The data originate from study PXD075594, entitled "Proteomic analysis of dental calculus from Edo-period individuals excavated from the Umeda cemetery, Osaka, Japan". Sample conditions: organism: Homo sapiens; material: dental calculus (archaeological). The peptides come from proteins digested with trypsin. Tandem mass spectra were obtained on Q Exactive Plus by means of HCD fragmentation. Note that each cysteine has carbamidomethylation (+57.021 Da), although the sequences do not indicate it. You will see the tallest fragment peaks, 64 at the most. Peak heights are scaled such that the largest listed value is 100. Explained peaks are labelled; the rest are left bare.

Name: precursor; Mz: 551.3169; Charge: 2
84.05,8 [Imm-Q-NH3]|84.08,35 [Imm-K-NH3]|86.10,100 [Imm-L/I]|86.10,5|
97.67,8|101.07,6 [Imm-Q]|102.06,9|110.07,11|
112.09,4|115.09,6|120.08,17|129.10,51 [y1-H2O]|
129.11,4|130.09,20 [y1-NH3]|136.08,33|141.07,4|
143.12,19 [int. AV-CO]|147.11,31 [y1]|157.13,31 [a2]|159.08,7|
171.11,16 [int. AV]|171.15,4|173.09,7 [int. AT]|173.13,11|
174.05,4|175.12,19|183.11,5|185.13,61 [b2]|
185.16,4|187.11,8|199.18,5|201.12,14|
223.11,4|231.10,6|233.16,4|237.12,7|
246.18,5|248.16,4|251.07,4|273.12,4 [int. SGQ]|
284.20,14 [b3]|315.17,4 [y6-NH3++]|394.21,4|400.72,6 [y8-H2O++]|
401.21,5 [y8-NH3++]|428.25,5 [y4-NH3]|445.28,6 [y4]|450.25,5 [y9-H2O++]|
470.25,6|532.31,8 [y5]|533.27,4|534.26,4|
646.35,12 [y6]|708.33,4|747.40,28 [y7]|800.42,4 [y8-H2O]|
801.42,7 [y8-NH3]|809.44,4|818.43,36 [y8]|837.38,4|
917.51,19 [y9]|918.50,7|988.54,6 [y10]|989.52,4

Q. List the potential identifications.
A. LAVATNSGQIK, 0.95

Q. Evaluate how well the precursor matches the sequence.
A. m/z calculated: 551.3168. Resulting error: +0.2 ppm.

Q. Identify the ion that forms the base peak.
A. m/z 86.10, ion Imm-L/I, the immonium ion of leucine or isoleucine.